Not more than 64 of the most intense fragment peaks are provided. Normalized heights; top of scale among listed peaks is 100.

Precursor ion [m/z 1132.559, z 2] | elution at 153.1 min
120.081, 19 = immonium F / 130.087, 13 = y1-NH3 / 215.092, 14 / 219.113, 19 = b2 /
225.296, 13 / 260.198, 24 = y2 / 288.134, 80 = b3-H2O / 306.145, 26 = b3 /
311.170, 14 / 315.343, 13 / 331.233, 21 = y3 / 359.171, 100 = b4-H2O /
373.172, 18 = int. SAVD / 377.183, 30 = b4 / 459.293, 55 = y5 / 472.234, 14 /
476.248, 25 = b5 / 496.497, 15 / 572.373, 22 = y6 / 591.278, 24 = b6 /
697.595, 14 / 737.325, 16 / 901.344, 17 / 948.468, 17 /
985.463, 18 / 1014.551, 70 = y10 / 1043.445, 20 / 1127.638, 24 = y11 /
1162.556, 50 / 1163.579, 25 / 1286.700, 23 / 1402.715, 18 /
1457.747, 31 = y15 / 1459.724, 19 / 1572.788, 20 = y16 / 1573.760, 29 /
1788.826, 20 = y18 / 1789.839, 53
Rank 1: AFSAVDTDGN[Deamidated]GTINAQELGAALK - 0.98
Modified residues: deamidation on N10 | Theoretical neutral mass: 2263.0968 Da | Source protein: Calmodulin-like protein 5 (CALML5, Q9NZT1) | Residues: 16-38 | Organism: Homo sapiens | Measured neutral mass: 2263.103 Da | Stretches of unproven order: A1-F2, G9-T12, N14-E17, G19-A20, L22-K23

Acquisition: Taxonomy: Homo sapiens. Conditions of this sample: method: Q Exactive, LC-MS/MS. The proteins were cleaved with trypsin. Precursor fragmentation: HCD.